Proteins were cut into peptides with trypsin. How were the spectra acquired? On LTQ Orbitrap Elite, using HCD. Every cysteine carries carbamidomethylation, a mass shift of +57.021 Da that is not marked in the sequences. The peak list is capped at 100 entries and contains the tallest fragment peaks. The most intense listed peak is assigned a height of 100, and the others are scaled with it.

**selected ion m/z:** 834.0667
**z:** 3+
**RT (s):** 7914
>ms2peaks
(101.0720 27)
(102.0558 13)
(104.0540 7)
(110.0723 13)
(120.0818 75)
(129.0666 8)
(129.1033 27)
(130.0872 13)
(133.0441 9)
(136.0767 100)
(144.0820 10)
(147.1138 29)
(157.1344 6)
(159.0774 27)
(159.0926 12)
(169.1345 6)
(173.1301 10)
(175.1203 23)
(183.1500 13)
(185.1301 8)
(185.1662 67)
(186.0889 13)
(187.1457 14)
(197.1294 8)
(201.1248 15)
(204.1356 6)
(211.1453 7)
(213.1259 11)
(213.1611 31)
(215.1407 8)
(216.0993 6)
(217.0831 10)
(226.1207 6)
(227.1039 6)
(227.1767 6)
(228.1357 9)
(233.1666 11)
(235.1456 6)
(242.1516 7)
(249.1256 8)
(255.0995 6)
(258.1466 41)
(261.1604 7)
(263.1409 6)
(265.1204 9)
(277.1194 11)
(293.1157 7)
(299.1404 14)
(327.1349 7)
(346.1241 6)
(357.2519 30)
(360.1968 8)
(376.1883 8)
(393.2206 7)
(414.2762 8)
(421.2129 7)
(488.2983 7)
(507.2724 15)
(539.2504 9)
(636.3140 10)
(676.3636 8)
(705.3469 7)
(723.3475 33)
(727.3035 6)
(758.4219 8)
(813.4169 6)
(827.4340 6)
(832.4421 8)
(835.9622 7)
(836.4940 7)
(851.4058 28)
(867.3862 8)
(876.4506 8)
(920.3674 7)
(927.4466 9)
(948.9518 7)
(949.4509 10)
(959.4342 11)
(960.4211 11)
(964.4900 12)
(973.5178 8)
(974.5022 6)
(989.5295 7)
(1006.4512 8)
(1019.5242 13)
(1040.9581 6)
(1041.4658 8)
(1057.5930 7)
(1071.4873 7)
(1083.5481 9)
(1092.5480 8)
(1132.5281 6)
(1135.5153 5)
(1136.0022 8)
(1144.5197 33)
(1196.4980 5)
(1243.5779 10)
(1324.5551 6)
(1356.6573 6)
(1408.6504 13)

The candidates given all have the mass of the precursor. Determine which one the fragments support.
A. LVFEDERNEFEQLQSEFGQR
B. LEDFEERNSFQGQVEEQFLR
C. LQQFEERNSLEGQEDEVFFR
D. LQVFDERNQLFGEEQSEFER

Choice A (LVFEDERNEFEQLQSEFGQR).

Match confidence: very strong, 99%
Annotation:
immonium F 120.0818
a2 185.1662
y18^2 1144.5197
y6 723.3475
b2 213.1611
y7 851.4058
immonium Q 101.0720
y1 175.1203
y4 507.2724
immonium E 102.0558
b11 1408.6504
y8 964.4900
y5 636.3140
y15^2+i 949.4509
internal VFE 376.1883
y9 1092.5480
y3 360.1968
y18-17^2 1136.0022
y15^2 948.9518
b9 1132.5281
y18-18^2 1135.5153